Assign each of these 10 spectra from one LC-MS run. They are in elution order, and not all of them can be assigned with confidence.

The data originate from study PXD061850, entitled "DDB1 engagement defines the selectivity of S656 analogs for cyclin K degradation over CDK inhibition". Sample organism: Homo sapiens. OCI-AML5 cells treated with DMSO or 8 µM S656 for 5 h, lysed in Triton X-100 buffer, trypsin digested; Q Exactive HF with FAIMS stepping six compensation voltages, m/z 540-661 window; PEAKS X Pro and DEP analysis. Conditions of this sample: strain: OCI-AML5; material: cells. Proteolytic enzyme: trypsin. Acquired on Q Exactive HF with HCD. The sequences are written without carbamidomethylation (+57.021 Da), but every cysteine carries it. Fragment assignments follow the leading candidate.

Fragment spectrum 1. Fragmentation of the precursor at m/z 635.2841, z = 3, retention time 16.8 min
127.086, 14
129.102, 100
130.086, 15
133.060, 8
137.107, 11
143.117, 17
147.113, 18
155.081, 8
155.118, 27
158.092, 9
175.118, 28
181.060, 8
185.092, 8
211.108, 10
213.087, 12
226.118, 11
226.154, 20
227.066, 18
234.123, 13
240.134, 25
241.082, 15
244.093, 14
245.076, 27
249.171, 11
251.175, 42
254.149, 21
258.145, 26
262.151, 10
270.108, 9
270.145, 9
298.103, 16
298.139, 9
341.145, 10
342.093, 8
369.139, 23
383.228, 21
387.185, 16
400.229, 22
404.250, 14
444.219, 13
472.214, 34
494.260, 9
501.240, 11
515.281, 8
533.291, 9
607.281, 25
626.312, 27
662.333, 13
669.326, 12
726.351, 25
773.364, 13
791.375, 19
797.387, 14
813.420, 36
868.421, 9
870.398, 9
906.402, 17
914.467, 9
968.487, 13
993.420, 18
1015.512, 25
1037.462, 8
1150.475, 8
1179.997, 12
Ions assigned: [(147.113, "y1"), (404.250, "y3"), (533.291, "y4"), (662.333, "y5"), (791.375, "y6"), (906.402, "y7"), (1150.475, "y9"), (383.228, "b3"), (626.312, "b5"), (129.102, "y1-H2O"), (130.086, "y1-NH3"), (258.145, "y2-H2O"), (515.281, "y4-H2O"), (773.364, "y6-H2O"), (387.185, "y6-H2O^2+"), (251.175, "b2-NH3"), (494.260, "b4-NH3")]
Sequences that fit:
1. [Delta:H(2)C(2)]-LKDQDQDEDEEEKEK (0.90)
PTMs: an acetaldehyde adduct on the N-terminus
Protein match: General transcription factor IIF subunit 1 (GTF2F1, P35269)
Protein positions: 182-196
Neutral mass: 1902.830 Da

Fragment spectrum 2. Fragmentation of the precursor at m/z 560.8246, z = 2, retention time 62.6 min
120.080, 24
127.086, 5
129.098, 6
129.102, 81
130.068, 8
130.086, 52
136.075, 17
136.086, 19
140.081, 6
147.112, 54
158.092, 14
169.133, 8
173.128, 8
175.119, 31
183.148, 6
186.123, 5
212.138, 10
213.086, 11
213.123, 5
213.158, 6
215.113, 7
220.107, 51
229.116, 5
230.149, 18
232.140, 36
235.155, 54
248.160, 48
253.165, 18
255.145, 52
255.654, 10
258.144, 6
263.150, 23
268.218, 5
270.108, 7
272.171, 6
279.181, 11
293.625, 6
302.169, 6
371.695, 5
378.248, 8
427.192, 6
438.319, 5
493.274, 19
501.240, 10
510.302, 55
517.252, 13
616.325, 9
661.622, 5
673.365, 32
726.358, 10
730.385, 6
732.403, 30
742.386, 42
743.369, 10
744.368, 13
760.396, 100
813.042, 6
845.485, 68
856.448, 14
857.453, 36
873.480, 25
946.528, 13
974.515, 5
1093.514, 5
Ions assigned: [(147.112, "y1"), (248.160, "y2"), (726.358, "y6"), (510.302, "b4"), (255.654, "b4^2+"), (673.365, "b5"), (760.396, "b6"), (873.480, "b7"), (129.102, "y1-H2O"), (130.086, "y1-NH3"), (230.149, "y2-H2O"), (279.181, "b2-NH3"), (378.248, "b3-NH3"), (493.274, "b4-NH3"), (742.386, "b6-H2O"), (743.369, "b6-NH3"), (371.695, "b6-H2O^2+"), (856.448, "b7-NH3"), (732.403, "a6"), (845.485, "a7"), (302.169, "internal SIT"), (136.075, "Y immonium")]
Sequences that fit:
1. [Delta:H(2)C(2)]-IRVDYSITK (0.90)
PTMs: an acetaldehyde adduct on the N-terminus
Protein match: Transformer-2 protein homolog alpha (TRA2A, Q13595)
Protein positions: 190-198
Neutral mass: 1119.635 Da

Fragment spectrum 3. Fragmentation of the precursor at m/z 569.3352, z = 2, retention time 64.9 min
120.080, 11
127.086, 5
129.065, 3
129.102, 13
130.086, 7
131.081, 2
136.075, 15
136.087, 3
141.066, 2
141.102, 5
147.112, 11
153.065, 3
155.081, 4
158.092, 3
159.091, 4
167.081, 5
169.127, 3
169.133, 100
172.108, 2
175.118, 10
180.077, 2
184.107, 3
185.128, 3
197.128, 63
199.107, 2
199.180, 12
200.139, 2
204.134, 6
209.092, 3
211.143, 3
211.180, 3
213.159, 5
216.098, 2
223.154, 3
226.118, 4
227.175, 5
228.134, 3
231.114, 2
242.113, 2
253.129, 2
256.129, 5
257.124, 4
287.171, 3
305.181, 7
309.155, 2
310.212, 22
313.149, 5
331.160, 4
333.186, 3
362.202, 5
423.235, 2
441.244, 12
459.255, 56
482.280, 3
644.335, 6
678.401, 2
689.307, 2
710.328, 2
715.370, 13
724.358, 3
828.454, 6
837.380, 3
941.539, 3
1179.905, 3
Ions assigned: [(147.112, "y1"), (204.134, "y2"), (305.181, "y3"), (362.202, "y4"), (459.255, "y5"), (644.335, "y7"), (715.370, "y8"), (828.454, "y9"), (941.539, "y10"), (197.128, "b2"), (310.212, "b3"), (129.102, "y1-H2O"), (130.086, "y1-NH3"), (287.171, "y3-H2O"), (441.244, "y5-H2O"), (169.133, "a2"), (127.086, "internal PG-CO"), (129.065, "internal AG"), (155.081, "internal PG"), (185.128, "internal IA"), (199.180, "internal LI-CO"), (213.159, "internal VL"), (216.098, "internal GTG"), (226.118, "internal QP"), (227.175, "internal LI"), (256.129, "internal PGT"), (257.124, "internal AGQ"), (313.149, "internal PGTG")]
Sequences that fit:
1. [Delta:H(2)C(2)]-AVLIAGQPGTGK (0.90)
PTMs: an acetaldehyde adduct on the N-terminus
Protein match: RuvB-like 2 (RUVBL2, Q9Y230)
Protein positions: 72-83
Neutral mass: 1136.656 Da

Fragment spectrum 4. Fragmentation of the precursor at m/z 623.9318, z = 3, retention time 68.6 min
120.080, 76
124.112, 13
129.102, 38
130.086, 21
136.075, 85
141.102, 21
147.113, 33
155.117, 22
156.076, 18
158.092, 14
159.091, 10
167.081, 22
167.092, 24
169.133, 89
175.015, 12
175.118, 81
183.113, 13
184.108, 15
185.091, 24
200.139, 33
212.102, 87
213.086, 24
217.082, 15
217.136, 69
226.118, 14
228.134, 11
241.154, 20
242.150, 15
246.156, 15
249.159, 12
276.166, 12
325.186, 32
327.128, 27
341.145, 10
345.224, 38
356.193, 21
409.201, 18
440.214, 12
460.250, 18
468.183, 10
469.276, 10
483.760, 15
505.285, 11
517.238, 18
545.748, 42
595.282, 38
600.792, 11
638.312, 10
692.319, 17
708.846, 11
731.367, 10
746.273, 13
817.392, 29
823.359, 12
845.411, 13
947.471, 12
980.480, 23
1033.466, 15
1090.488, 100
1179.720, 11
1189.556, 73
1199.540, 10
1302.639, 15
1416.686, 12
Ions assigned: no ion series assigned
Sequences that fit: unidentified
Neutral mass: 1868.774 Da

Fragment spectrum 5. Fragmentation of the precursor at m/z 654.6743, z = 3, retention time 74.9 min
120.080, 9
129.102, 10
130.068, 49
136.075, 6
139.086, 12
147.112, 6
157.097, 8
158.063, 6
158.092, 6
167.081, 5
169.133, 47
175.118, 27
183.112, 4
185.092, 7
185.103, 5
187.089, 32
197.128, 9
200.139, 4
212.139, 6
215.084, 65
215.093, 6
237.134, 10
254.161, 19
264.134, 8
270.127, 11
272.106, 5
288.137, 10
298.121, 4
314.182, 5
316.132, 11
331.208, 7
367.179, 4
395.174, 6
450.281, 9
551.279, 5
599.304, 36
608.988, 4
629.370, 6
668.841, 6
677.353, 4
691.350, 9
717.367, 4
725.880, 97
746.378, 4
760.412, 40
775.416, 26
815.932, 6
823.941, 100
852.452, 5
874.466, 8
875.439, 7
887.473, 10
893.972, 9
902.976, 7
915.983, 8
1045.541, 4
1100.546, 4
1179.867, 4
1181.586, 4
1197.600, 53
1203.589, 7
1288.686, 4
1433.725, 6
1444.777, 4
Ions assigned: [(175.118, "y1"), (331.208, "y3"), (629.370, "y6"), (760.412, "y7"), (875.439, "y8"), (1100.546, "y10"), (1197.600, "y11"), (599.304, "y11^2+"), (677.353, "y12^2+"), (725.880, "y13^2+"), (775.416, "y14^2+"), (823.941, "y15^2+"), (874.466, "y16^2+"), (902.976, "y17^2+"), (158.063, "b1"), (215.084, "b2"), (316.132, "b3"), (158.092, "y1-NH3"), (314.182, "y3-NH3"), (668.841, "y12-NH3^2+"), (1433.725, "y13-NH3"), (717.367, "y13-NH3^2+"), (893.972, "y17-H2O^2+"), (298.121, "b3-H2O"), (395.174, "b4-H2O"), (130.068, "a1"), (187.089, "a2"), (288.137, "a3"), (129.102, "internal GV-CO"), (157.097, "internal GV"), (169.133, "internal PV-CO"), (197.128, "internal PV"), (254.161, "internal PR"), (450.281, "internal PVPR"), (691.350, "internal PRPPQD")]
Sequences that fit:
1. [Delta:H(2)C(2)]-MGTPVPRPPQDMGQIGVR (0.90)
PTMs: an acetaldehyde adduct on the N-terminus
Protein match: Splicing factor 3B subunit 2 (SF3B2, Q13435)
Protein positions: 199-216
Neutral mass: 1961.001 Da

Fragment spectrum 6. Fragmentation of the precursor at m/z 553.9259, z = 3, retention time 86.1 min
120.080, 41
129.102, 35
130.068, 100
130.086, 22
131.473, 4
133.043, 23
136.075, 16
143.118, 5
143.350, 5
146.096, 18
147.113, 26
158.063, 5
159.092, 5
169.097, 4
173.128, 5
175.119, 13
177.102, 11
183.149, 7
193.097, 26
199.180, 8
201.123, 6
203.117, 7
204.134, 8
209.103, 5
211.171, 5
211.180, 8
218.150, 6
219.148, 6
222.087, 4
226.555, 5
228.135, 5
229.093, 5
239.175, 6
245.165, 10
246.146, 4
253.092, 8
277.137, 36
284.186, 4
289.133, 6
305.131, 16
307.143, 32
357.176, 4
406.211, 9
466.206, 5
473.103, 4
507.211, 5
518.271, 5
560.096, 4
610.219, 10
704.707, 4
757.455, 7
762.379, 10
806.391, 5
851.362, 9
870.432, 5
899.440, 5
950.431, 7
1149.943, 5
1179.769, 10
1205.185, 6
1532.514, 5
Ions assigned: [(147.113, "y1"), (307.143, "y2"), (406.211, "y3"), (762.379, "y6"), (899.440, "y7"), (158.063, "b1"), (305.131, "b2"), (507.211, "b8^2+"), (129.102, "y1-H2O"), (130.086, "y1-NH3"), (289.133, "y2-H2O"), (130.068, "a1"), (277.137, "a2"), (228.135, "internal QV"), (229.093, "internal NN"), (253.092, "internal HD"), (357.176, "internal DLQ"), (120.080, "F immonium"), (133.043, "C(cam) immonium")]
Sequences that fit:
1. [Delta:H(2)C(2)]-MFVNNEHDLQVCK (0.85)
2. none of these (0.15)
PTMs: an acetaldehyde adduct on the N-terminus
Protein match: AP2-associated protein kinase 1 (AAK1, Q2M2I8)
Protein positions: 76-88
Neutral mass: 1658.756 Da

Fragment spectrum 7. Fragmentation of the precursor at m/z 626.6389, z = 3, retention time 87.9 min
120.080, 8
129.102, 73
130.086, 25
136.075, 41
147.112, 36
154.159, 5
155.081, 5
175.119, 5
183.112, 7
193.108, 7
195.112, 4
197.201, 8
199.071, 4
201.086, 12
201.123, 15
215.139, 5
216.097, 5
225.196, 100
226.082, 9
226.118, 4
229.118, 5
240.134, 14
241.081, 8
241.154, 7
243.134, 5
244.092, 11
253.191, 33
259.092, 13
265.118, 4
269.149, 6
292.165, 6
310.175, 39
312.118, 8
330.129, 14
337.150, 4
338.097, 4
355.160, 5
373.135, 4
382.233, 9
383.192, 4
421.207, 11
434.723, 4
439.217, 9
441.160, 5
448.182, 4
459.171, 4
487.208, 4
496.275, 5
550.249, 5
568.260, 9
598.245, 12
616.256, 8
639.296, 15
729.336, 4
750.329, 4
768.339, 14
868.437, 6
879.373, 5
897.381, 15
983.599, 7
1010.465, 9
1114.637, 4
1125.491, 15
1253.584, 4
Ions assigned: [(147.112, "y1"), (310.175, "y2"), (439.217, "y3"), (568.260, "y4"), (639.296, "y5"), (768.339, "y6"), (897.381, "y7"), (1010.465, "y8"), (1125.491, "y9"), (1253.584, "y10"), (253.191, "b2"), (382.233, "b3"), (496.275, "b4"), (868.437, "b7"), (434.723, "b7^2+"), (129.102, "y1-H2O"), (130.086, "y1-NH3"), (292.165, "y2-H2O"), (421.207, "y3-H2O"), (550.249, "y4-H2O"), (750.329, "y6-H2O"), (879.373, "y7-H2O"), (225.196, "a2"), (201.086, "internal EA"), (201.123, "internal DL-CO"), (215.139, "internal LE-CO"), (216.097, "internal EN-CO"), (226.082, "internal EN-H2O"), (229.118, "internal DL"), (241.081, "internal EE-H2O"), (243.134, "internal LE"), (244.092, "internal EN"), (259.092, "internal EE"), (312.118, "internal EEA-H2O"), (330.129, "internal EEA"), (373.135, "internal ENE"), (459.171, "internal EEAE"), (136.075, "Y immonium")]
Sequences that fit:
1. [Delta:H(2)C(2)]-ILENEKDLEEAEEYK (0.90)
PTMs: an acetaldehyde adduct on the N-terminus
Protein match: Tubulin-specific chaperone A (TBCA, O75347)
Protein positions: 81-95
Neutral mass: 1876.895 Da

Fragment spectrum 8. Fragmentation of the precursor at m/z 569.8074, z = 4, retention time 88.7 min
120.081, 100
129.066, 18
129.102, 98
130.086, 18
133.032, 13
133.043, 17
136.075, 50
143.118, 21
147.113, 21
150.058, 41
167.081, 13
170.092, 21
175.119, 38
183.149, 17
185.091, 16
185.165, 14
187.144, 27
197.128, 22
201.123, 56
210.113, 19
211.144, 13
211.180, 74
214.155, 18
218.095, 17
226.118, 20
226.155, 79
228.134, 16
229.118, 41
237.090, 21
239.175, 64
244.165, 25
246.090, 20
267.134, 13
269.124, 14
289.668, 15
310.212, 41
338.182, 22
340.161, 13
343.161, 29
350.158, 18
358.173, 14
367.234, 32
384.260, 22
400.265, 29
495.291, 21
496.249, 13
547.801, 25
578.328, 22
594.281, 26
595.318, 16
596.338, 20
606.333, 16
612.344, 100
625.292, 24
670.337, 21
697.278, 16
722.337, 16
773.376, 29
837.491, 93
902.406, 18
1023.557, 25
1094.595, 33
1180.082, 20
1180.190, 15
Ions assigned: [(147.113, "y1"), (244.165, "y2"), (400.265, "y3"), (612.344, "y5"), (837.491, "y7"), (1023.557, "y9"), (1094.595, "y10"), (547.801, "y10^2+"), (670.337, "y12^2+"), (239.175, "b2"), (310.212, "b3"), (367.234, "b4"), (495.291, "b5"), (596.338, "b6"), (129.102, "y1-H2O"), (130.086, "y1-NH3"), (226.155, "y2-H2O"), (595.318, "y5-NH3"), (578.328, "b6-H2O"), (211.180, "a2"), (343.161, "internal DIN"), (358.173, "internal AGQT")]
Sequences that fit:
1. [Delta:H(2)C(2)]-VLAGQTLDINMAGEPKPDRPK (0.90)
PTMs: an acetaldehyde adduct on the N-terminus
Protein match: RNA-binding protein Raly (RALY, Q9UKM9)
Protein positions: 79-99
Neutral mass: 2275.200 Da

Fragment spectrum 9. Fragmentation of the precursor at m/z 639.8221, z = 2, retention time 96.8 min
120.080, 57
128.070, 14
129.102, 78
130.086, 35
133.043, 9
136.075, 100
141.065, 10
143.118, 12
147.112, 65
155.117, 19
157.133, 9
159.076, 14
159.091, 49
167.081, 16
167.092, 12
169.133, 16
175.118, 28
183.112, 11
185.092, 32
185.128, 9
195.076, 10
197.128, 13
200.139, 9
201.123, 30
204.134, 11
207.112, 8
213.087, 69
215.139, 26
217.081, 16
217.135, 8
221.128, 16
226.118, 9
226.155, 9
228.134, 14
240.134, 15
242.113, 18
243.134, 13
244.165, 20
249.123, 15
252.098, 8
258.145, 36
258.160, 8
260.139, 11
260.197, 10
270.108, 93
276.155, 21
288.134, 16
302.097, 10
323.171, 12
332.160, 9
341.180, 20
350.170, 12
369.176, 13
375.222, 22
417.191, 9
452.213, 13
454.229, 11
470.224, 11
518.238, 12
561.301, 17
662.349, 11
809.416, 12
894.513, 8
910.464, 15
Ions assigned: [(147.112, "y1"), (276.155, "y2"), (375.222, "y3"), (561.301, "y4"), (662.349, "y5"), (809.416, "y6"), (910.464, "y7"), (213.087, "b2"), (270.108, "b3"), (369.176, "b4"), (470.224, "b5"), (129.102, "y1-H2O"), (130.086, "y1-NH3"), (258.145, "y2-H2O"), (195.076, "b2-H2O"), (252.098, "b3-H2O"), (452.213, "b5-H2O"), (128.070, "a1"), (185.092, "a2"), (242.113, "a3"), (341.180, "a4"), (183.112, "internal VT-H2O"), (201.123, "internal VT"), (221.128, "internal TF-CO"), (249.123, "internal TF"), (260.139, "internal TW-CO"), (288.134, "internal TW"), (332.160, "internal TFT-H2O"), (350.170, "internal TFT"), (120.080, "F immonium"), (159.091, "W immonium")]
Sequences that fit:
1. [Delta:H(2)C(2)]-EGGVTFTWVEK (0.90)
PTMs: an acetaldehyde adduct on the N-terminus
Protein match: Signal transducer and activator of transcription 3 (STAT3, P40763)
Protein positions: 616-626
Neutral mass: 1277.630 Da

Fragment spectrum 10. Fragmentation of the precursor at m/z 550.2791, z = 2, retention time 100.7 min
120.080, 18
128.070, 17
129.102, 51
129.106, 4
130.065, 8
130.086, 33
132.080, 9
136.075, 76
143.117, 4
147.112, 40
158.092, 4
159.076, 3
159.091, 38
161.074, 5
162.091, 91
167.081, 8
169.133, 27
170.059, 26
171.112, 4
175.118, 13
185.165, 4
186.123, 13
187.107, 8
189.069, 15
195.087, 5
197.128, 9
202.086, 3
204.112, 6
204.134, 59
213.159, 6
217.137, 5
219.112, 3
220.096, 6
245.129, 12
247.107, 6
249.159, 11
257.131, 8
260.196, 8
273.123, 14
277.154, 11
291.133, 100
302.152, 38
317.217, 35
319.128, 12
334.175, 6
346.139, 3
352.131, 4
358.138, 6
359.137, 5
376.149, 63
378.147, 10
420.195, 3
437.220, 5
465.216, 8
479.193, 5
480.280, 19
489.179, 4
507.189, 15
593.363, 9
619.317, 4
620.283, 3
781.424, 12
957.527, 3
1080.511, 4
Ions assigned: [(147.112, "y1"), (204.134, "y2"), (317.217, "y3"), (480.280, "y4"), (593.363, "y5"), (781.424, "y7"), (319.128, "b2"), (376.149, "b3"), (507.189, "b4"), (129.102, "y1-H2O"), (130.086, "y1-NH3"), (186.123, "y2-H2O"), (187.107, "y2-NH3"), (358.138, "b3-H2O"), (489.179, "b4-H2O"), (128.070, "a1"), (291.133, "a2"), (479.193, "a4"), (143.117, "internal LG-CO"), (161.074, "internal GM-CO"), (171.112, "internal LG"), (189.069, "internal GM"), (217.137, "internal MI-CO"), (245.129, "internal MI"), (249.159, "internal IY-CO"), (277.154, "internal IY"), (302.152, "internal GMI"), (334.175, "internal YLG"), (352.131, "internal YGM"), (465.216, "internal YGMI"), (136.075, "Y immonium")]
Sequences that fit:
1. [Delta:H(2)C(2)]-EYGMIYLGK (0.90)
PTMs: an acetaldehyde adduct on the N-terminus
Protein match: Staphylococcal nuclease domain-containing protein 1 (SND1, Q7KZF4)
Protein positions: 108-116
Neutral mass: 1098.544 Da